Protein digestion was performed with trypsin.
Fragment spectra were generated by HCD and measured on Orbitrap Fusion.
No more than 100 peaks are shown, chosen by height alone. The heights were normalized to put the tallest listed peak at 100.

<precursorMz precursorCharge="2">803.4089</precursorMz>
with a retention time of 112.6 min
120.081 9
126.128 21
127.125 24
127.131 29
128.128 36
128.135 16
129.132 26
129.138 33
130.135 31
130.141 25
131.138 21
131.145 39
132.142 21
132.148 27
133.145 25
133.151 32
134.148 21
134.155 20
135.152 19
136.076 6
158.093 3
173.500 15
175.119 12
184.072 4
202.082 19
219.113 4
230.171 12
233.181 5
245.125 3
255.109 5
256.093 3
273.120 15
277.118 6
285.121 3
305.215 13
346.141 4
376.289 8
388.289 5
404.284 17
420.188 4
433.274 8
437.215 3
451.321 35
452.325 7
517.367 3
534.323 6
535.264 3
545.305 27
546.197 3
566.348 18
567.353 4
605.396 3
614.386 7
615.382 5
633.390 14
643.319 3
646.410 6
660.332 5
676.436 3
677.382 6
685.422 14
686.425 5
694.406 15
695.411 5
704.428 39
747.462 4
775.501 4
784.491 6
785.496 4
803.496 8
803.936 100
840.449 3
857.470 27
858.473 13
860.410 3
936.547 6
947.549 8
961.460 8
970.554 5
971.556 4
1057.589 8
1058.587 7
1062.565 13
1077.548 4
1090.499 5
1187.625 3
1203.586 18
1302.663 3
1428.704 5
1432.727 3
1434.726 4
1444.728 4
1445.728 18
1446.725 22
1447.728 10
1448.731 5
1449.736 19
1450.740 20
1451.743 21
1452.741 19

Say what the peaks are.
451.321	y1+ +K(+304.21)
566.348	y2+ +D
694.406	y3+ +Q
857.470	y4+ +Y
970.554	y5+ +L
1057.589	y6+ +S
202.082	b2+ +NS
273.120	b3+ +A
420.188	b4+ +F
677.382	y3-NH3+
840.449	y4-NH3+
184.072	b2-H2O+
255.109	b3-H2O+
256.093	b3-NH3+
245.125	a3+
120.081	immonium F
136.076	immonium Y
305.215	cleaved tag
126.128	tag reporter
127.125	tag reporter
127.131	tag reporter
128.128	tag reporter
128.135	tag reporter
129.132	tag reporter
129.138	tag reporter
130.135	tag reporter
130.141	tag reporter
131.138	tag reporter
131.145	tag reporter
132.142	tag reporter
132.148	tag reporter
133.145	tag reporter
133.151	tag reporter
134.148	tag reporter
134.155	tag reporter
135.152	tag reporter
452.325	y1+ isotope
567.353	y2+ isotope
695.411	y3+ isotope
858.473	y4+ isotope
971.556	y5+ isotope
1058.587	y6+ isotope

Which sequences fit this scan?
1. NSAFESLYQDK(+304.21) (99%)

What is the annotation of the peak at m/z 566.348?
Peak at m/z 566.348, assigned y2+: the last 2 residues (DK), charge 1+.

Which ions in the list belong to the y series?
y1, y2, y3, y4, y5 and y6.

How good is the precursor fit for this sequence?
With a calculated m/z of 803.4076, the error comes to +1.6 ppm.

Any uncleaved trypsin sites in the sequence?
No, none.